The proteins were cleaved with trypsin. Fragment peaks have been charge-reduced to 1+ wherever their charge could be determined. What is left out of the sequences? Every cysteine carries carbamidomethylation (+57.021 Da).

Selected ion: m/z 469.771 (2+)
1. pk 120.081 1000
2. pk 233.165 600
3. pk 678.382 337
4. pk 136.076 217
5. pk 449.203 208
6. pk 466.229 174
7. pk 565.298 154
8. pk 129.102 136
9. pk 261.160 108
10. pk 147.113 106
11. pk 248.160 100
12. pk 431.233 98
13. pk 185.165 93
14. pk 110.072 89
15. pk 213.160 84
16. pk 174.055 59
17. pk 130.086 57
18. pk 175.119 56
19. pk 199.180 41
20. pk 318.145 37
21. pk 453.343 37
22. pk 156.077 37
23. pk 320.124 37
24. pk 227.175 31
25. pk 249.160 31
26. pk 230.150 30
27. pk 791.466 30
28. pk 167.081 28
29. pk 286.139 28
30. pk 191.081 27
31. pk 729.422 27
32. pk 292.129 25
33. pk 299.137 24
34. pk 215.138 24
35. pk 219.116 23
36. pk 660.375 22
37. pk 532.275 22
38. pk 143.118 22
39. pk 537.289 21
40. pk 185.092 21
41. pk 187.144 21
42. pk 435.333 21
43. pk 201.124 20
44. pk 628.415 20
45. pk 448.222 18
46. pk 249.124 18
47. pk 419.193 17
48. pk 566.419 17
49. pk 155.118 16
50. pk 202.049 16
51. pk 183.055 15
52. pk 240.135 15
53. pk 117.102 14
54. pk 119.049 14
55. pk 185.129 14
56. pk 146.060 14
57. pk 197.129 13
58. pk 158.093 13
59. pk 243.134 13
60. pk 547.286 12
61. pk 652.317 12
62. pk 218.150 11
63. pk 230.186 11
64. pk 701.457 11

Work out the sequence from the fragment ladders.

Precursor record: m/z 469.771 | charge 2+ | neutral mass 937.527 Da.

Here is the y series, read from the C-terminus and starting from water plus a proton (19.018):
y1 147.113: +128.095 = K
y2 248.160: +101.047 = T
y 466.229: +218.069 = tentatively A + M(+15.99), or M + S, order unknown
y 565.298: +99.069 = V
y 678.382: +113.084 = L/I
y 791.466: +113.084 = L/I
The whole peptide (MH+) lies 147.07 above the last y ion, matching F

Reading, N- to C-terminus: FLLV<gap 218.069>TK (unresolved stretches are given as masses). L = Leu or Ile.

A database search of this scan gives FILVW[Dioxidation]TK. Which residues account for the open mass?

Gap 218.069 -> W[Dioxidation] (218.069)
Calculated mass 937.527 Da; observed 937.527 Da.

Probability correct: 90%
Fragment ions:
y1 147.113
y2 248.160
y3 466.229
y4 565.298
y5 678.382
y6 791.466
b2 261.160
y1-18 129.102
y1-17 130.086
y2-18 230.150
y3-18 448.222
y3-17 449.203
y4-18 547.286
y5-18 660.375
a2 233.165
internal LV-28 185.165
internal IL-28 199.180
internal LV 213.160
internal IL 227.175
internal W[Dioxidation]T-28 292.129
internal VW[Dioxidation] 318.145
internal W[Dioxidation]T 320.124
internal VW[Dioxidation]T 419.193
internal LVW[Dioxidation]T 532.275
F immonium 120.081